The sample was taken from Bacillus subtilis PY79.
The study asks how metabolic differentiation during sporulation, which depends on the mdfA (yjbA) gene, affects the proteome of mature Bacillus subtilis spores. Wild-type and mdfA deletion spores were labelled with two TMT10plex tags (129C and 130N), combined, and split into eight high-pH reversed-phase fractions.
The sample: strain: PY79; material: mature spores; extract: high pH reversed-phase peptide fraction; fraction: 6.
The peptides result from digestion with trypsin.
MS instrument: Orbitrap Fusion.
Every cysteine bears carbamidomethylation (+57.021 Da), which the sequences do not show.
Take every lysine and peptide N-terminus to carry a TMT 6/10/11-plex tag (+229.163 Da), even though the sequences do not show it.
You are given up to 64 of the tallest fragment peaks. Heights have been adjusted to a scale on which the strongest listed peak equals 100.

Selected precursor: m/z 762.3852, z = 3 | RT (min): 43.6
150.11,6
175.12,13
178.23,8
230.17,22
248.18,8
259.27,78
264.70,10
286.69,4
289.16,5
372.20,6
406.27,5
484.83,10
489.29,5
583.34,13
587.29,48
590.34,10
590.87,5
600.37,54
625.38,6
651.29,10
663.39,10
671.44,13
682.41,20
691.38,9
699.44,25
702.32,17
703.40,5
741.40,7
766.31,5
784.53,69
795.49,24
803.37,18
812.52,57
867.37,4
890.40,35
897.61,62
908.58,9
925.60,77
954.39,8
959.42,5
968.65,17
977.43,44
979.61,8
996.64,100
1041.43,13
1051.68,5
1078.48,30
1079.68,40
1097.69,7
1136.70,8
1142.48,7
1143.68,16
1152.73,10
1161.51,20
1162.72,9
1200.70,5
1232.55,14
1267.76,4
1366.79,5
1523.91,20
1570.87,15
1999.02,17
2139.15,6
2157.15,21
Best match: VRDVILAM[Oxidation]TSSTDSQM[Oxidation]NR
ID confidence: 99%
Chemical formula: C89[13C]4H162N27[15N]O34S2 | Monoisotopic mass: 2284.1354 Da | Share of listed intensity explained: 73% | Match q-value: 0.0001 | From protein: Purine nucleoside phosphorylase DeoD-type (deoD, O34925) | Position in protein: 100-117
Ion assignments:
175.12  y1
289.16  y2
651.29  y5
766.31  y6
867.37  y7
954.39  y8
1041.43  y9
1142.48  y10
600.37  b3
699.44  b4
812.52  b5
925.60  b6
996.64  b7
1143.68  b8
372.20  y3-CH4SO
587.29  y5-CH4SO
702.32  y6-CH4SO
803.37  y7-CH4SO
890.40  y8-CH4SO
977.43  y9-CH4SO
1078.48  y10-CH4SO
583.34  b3-NH3
682.41  b4-NH3
795.49  b5-NH3
908.58  b6-NH3
979.61  b7-NH3
1079.68  b8-CH4SO
1267.76  b10-CH4SO
1570.87  b13-CH4SO
671.44  a4
784.53  a5
897.61  a6
968.65  a7
230.17  tag ion